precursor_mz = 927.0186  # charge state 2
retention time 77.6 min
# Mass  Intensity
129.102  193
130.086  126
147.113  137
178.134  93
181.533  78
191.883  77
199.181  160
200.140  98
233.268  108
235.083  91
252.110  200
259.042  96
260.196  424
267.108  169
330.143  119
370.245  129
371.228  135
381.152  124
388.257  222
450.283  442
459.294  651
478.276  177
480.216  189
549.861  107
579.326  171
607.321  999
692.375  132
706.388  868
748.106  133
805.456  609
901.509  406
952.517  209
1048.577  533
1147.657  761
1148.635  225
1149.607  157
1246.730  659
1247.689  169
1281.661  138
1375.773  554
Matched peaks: {"y_1-H2O": 129.10, "y_1-NH3": 130.09, "y_1": 147.11, "a_2": 199.18, "int. NH": 252.11, "y_2": 260.20, "int. HE": 267.11, "int. SQN": 330.14, "y_3-H2O": 370.25, "y_3-NH3": 371.23, "int. NHE": 381.15, "y_3": 388.26, "a_4": 450.28, "y_4": 459.29, "b_4": 478.28, "a_5": 579.33, "b_5": 607.32, "b_6": 706.39, "b_7": 805.46, "y_8": 901.51, "b_8": 952.52, "y_9": 1048.58, "y_10": 1147.66, "b_10-H2O": 1149.61, "y_11": 1246.73, "b_11": 1281.66, "y_12": 1375.77}
Likeliest peptide: LLNHEVVFSQNIAQLK
Estimated confidence: 99%
PTMs: none
Theoretical neutral mass: 1852.0207 Da
Precursor mass error: +1.1 ppm
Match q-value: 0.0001
From protein: Phosphoglycerate kinase (pgk, Q9ZJP1)
Species: Helicobacter pylori
Neutral mass: 1852.023 Da
Residues whose order the peaks leave open: L1-H4, S9-N11

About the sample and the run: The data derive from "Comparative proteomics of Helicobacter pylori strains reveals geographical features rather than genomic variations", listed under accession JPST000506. Recorded for this sample: organism: Helicobacter pylori. Peptides were generated by digestion with trypsin.